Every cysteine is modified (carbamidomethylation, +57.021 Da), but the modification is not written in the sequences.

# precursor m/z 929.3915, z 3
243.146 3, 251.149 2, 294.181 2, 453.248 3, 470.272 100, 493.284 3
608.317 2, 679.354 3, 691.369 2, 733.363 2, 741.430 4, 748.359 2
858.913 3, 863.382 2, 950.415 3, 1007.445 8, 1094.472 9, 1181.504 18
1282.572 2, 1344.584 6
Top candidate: NKHLDAAQDDSSCYSSGSDYDPPTR [0.99]
Modifications: only the fixed ones; Elemental formula: C113H168N34O47S; Monoisotopic mass: 2785.1522 Da; Error: +0.2 ppm; Cleavages seen: 13 of 24; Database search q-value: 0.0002; Measured neutral mass: 2785.153 Da
What each peak is:
m/z 470.272: y4
m/z 748.359: y6
m/z 863.382: y7
m/z 950.415: y8
m/z 1007.445: y9
m/z 1094.472: y10
m/z 1181.504: y11
m/z 1344.584: y12
m/z 243.146: b2
m/z 493.284: b4
m/z 608.317: b5
m/z 679.354: b6
m/z 1282.572: b12
m/z 453.248: y4-17
m/z 733.363: b7-17
m/z 251.149: int. HL

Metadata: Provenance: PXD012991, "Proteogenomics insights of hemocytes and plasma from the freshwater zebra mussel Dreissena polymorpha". Sample origin: Dreissena polymorpha. Proteins were subjected to digestion with trypsin. These spectra were measured on Q Exactive.